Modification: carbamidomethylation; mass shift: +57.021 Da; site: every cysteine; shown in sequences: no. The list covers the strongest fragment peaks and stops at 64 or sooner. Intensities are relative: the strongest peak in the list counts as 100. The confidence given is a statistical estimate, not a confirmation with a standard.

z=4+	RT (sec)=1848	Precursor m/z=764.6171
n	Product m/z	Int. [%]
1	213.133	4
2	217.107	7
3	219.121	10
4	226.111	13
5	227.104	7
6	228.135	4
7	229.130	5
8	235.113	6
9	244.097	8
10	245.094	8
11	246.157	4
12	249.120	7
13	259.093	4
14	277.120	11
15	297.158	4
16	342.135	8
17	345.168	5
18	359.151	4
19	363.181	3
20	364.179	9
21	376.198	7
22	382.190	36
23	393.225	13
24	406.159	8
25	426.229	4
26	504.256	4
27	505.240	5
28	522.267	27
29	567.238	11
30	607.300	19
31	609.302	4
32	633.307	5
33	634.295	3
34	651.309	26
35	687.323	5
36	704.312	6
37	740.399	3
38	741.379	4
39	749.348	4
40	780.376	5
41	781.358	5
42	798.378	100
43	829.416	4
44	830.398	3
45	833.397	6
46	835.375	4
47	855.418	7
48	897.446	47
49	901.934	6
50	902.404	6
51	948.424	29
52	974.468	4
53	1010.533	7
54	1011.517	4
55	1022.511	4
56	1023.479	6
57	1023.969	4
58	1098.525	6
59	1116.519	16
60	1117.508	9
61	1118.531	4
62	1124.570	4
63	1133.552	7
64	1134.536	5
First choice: LMHPQPEDPAKESVQDENLVFEEFAR [99%]
PTMs: none
Formula: C134H203N35O45S
Error: -0.0 ppm
Share of listed intensity explained: 70%
Bonds covered: 16 of 25
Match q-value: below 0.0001
From protein: S-arrestin (Sag, P20443)
Taxon: Mus musculus
Order taken from the database: L1-H3, P4-Q5, P6-E7, P9-A10, K11-E12, S13-V14, Q15-D16, A25-R26
Peak assignments: internal-PE at 227.104, internal-VQ at 228.135, y2-NH3 at 229.130, y2 at 246.157, internal-EE at 259.093, internal-FE at 277.120, b3-H2O at 364.179, y3-NH3 at 376.198, b3 at 382.190, y3 at 393.225, internal-FEE at 406.159, y4-H2O at 504.256, y4-NH3 at 505.240, y4 at 522.267, internal-PQPED at 567.238, b5 at 607.300, y5-H2O at 633.307, y5 at 651.309, b12 2+ at 687.323, b14 2+ at 780.376, y6-NH3 at 781.358, y6 at 798.378, b7 at 833.397, y7 at 897.446, b16 2+ at 901.934, b8 at 948.424, y8 at 1010.533, b18 2+ at 1023.479, b10 at 1116.519, y9 at 1124.570

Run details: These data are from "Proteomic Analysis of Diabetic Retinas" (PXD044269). The sample is from Mus musculus. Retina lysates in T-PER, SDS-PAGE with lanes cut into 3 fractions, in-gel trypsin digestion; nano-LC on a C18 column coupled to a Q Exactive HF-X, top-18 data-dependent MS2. Recorded for this sample: strain: C57BL/6J; material: retina; extract: global proteome (no glycan enrichment). The enzyme used for digestion was trypsin.